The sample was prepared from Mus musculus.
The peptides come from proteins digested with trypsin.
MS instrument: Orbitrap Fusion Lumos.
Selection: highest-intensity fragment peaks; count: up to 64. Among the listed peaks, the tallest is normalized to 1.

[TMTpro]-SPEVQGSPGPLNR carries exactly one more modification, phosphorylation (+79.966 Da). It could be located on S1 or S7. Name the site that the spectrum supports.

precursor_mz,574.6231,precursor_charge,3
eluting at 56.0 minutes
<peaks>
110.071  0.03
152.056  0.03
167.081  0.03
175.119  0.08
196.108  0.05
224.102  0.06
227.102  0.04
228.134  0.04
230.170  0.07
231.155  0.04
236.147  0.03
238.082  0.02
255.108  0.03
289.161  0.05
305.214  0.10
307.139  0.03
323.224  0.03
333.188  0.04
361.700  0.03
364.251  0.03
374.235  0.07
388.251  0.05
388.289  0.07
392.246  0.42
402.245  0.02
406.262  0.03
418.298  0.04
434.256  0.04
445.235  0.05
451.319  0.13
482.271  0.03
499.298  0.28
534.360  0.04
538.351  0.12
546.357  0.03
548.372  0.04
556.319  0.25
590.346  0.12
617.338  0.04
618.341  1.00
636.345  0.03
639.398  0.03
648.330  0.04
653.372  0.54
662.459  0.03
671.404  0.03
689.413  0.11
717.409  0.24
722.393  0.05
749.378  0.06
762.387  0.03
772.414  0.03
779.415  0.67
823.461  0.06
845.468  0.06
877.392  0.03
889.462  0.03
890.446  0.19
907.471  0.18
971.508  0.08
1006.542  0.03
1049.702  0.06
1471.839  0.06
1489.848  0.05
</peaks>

Compatible with b_1 at 392.246, b_3 at 618.341 and b_4 at 717.409: S7. Not compatible: S1. The site of modification is S7; the peptide is [TMTpro]-SPEVQGS[Phospho]PGPLNR.

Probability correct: 0.99
Fragment matches:
y_1: 175.12
int. PE: 227.10
int. VQ: 228.13
y_2: 289.16
cleaved tag: 305.21
y_7-98^2: 361.70
a_1: 364.25
b_1: 392.25
y_3: 402.25
y_4-17: 482.27
y_4: 499.30
y_5: 556.32
a_3: 590.35
b_3: 618.34
y_6-17: 636.35
y_6: 653.37
a_4: 689.41
b_4: 717.41
y_7-98: 722.39
y_8-98: 779.42
b_5: 845.47
y_8: 877.39
y_9-98: 907.47
b_7-98: 971.51
y_10-98: 1006.54